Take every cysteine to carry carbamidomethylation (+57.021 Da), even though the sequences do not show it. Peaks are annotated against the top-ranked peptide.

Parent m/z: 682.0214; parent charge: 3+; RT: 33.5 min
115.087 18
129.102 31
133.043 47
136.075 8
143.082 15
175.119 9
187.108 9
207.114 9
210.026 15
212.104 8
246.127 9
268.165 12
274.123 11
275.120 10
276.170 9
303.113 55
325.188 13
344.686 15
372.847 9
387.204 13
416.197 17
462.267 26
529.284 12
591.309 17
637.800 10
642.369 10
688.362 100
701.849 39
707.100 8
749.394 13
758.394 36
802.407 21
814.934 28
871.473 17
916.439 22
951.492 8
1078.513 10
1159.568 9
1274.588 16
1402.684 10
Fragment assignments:
y1 175.119
y2 276.170
y4 462.267
y5 591.309
y6 688.362
y6++ 344.686
y7 802.407
y8 916.439
y10 1159.568
y11 1274.588
y11++ 637.800
y12 1402.684
y12++ 701.849
y13++ 758.394
y14++ 814.934
y15++ 871.473
y16++ 951.492
b2 143.082
b3 303.113
b4 416.197
b5 529.284
b6 642.369
y13-H2O++ 749.394
a2 115.087
a3 275.120
int(SV) 187.108
int(NP) 212.104
int(CL-CO) 246.127
int(CL) 274.123
int(CLL) 387.204
Imm-C(cam) 133.043
Ranked matches:
* AACLLIKDDKNNPESVTR (firm)
Formula: C85H146N26O30S
Monoisotopic mass: 2043.0419 Da
Error: +0.2 ppm
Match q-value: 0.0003
Residues the ladder does not order: D9-K10, S15-V16

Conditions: The digestion used trypsin. The measurements used Q Exactive as the mass spectrometer and HCD for fragmentation.